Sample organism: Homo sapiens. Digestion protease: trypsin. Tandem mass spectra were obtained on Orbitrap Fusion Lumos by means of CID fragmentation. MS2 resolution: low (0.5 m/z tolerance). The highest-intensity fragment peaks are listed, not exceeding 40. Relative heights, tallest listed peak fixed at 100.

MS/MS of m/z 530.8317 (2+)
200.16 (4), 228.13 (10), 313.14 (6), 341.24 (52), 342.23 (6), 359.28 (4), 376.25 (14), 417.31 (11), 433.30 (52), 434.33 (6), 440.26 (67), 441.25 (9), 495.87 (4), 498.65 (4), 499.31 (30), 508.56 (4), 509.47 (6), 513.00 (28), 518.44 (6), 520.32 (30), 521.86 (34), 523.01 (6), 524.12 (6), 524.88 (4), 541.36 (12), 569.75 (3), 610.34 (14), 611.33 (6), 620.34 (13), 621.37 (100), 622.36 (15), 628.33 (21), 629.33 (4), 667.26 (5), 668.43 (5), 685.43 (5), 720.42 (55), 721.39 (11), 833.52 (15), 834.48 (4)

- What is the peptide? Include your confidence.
  NLLVTSGK(tmt)
Reliability: near certain, 99%
Runners-up: none

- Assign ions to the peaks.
  200.16 [a2] | 228.13 [b2] | 313.14 [a3] | 341.24 [b3] | 359.28 [y1-NH3] | 376.25 [y1] | 417.31 [y6++] | 433.30 [y2] | 434.33 [y2 isotope] | 440.26 [b4] | 441.25 [b4 isotope] | 520.32 [y3] | 521.86 [precursor-H2O++] | 541.36 [b5] | 610.34 [b6-H2O] | 621.37 [y4] | 622.36 [y4 isotope] | 628.33 [b6] | 629.33 [b6 isotope] | 685.43 [b7] | 720.42 [y5] | 721.39 [y5 isotope] | 833.52 [y6] | 834.48 [y6 isotope]

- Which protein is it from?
  WD repeat-containing protein 3 (WDR3, Q9UNX4), residues 162 to 169.

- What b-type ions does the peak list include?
  b2, b3, b4, b5, b6 and b7.

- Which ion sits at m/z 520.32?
  m/z 520.32 = y3; the last 3 residues (SGK), charge 1+.

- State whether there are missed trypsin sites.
  No site was missed.